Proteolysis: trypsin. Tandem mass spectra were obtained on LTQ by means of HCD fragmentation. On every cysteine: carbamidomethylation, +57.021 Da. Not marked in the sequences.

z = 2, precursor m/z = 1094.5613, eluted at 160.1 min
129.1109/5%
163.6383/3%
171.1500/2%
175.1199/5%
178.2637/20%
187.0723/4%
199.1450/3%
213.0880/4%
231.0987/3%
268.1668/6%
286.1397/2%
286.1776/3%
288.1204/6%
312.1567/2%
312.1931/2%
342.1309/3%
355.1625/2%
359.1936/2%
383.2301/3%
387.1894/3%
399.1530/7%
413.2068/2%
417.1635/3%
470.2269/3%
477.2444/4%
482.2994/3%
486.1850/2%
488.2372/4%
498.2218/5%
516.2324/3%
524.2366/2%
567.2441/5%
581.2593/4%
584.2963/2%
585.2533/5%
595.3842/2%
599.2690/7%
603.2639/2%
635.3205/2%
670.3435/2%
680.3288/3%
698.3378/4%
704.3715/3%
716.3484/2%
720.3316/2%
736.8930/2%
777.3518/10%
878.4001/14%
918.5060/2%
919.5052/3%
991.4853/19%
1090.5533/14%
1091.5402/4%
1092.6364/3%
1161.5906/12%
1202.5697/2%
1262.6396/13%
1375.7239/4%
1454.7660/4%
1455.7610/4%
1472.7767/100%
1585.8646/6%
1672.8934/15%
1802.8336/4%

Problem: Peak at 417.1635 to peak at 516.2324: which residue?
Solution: A difference of 99.0689 is observed; it matches valine (V), residue mass 99.0684.

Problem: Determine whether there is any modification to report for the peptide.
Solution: No, there is none to report.

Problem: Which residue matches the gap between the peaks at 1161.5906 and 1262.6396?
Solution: They sit 101.0490 apart, and that matches threonine (T) (residue mass 101.0477).

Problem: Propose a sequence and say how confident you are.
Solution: ETEGVSLPLTAVLTGNEGSSAR
Confidence in the match: confident

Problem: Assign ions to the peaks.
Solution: 175.1199 is y(1)+, 187.0723 is internal EG, 213.0880 is b(2)-H2O+, 231.0987 is b(2)+, 268.1668 is internal LTA-H2O, 286.1397 is internal EGV, 286.1776 is internal LTA, 288.1204 is internal TEG, 312.1931 is internal PLT, 342.1309 is b(3)-H2O+, 383.2301 is internal PLTA, 387.1894 is internal TEGV, 399.1530 is b(4)-H2O+, 417.1635 is b(4)+, 477.2444 is y(5)+, 482.2994 is internal PLTAV, 488.2372 is a(5)+, 498.2218 is b(5)-H2O+, 516.2324 is b(5)+, 585.2533 is b(6)-H2O+, 595.3842 is internal PLTAVL, 603.2639 is b(6)+, 698.3378 is b(7)-H2O+, 716.3484 is b(7)+, 720.3316 is y(7)+, 736.8930 is y(15)++, 777.3518 is y(8)+, 878.4001 is y(9)+, 991.4853 is y(10)+, 1090.5533 is y(11)+, 1161.5906 is y(12)+, 1262.6396 is y(13)+, 1375.7239 is y(14)+, 1454.7660 is y(15)-H2O+, 1455.7610 is y(15)-NH3+, 1472.7767 is y(15)+, 1585.8646 is y(16)+, 1672.8934 is y(17)+